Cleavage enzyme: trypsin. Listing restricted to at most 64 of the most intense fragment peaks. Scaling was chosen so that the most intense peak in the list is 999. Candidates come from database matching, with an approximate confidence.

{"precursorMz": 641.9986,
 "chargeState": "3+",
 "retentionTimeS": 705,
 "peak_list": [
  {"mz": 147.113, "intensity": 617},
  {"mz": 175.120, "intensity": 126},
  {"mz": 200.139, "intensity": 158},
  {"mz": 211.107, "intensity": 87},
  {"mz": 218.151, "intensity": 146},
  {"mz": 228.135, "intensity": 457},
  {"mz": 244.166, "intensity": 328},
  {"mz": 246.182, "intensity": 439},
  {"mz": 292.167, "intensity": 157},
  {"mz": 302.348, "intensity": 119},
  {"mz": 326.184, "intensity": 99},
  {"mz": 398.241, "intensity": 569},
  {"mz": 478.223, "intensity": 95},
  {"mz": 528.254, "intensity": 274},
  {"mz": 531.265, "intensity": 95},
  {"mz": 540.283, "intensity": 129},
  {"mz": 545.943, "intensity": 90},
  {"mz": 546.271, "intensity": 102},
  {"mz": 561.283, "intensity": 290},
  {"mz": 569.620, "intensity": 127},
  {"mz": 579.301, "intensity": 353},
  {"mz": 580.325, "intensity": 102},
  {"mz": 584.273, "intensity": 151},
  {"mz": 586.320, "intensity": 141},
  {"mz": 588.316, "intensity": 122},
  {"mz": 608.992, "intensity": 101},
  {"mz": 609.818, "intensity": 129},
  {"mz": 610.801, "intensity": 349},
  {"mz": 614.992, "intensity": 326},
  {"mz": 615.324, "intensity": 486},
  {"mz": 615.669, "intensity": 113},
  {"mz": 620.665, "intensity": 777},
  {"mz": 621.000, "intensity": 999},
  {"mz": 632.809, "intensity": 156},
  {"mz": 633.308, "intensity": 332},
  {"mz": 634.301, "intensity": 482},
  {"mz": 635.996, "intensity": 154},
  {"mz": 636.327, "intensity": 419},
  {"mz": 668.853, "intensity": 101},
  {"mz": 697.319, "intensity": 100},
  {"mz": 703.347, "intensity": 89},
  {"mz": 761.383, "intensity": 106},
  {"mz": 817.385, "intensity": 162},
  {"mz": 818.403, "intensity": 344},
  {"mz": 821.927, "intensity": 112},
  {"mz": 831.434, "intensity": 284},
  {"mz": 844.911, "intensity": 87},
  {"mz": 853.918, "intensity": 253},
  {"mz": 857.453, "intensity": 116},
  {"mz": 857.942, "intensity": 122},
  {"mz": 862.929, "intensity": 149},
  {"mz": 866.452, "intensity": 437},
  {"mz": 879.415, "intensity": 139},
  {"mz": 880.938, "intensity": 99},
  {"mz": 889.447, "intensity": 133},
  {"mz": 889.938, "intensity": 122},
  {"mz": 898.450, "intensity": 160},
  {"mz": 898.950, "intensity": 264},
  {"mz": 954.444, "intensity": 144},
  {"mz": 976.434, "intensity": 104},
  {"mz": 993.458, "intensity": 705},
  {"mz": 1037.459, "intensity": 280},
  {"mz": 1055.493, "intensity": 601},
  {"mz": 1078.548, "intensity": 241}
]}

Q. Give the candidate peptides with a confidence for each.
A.
1. KALM(+15.99)RPIGSHNDNANAAK | 99%

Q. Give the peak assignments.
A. p-CH4SO³⁺+i = 621.00, p-CH4SO³⁺ = 620.67, y(1) = 147.11, y(17)-CH4SO²⁺ = 866.45, p-NH3³⁺ = 636.33, b(15)²⁺ = 818.40, y(17)²⁺+i = 898.95, b(16)²⁺ = 853.92, y(8) = 817.39, y(17)²⁺ = 898.45, b(2) = 200.14, p-H2O³⁺ = 636.00, y(16)²⁺ = 862.93, y(2) = 218.15, y(9) = 954.44, b(17)²⁺ = 889.45, y(6) = 588.32, y(17)-NH3²⁺ = 889.94, b(14)²⁺ = 761.38, b(12)²⁺ = 668.85, b(17)-NH3²⁺ = 880.94, y(7) = 703.35, b(16)-H2O²⁺ = 844.91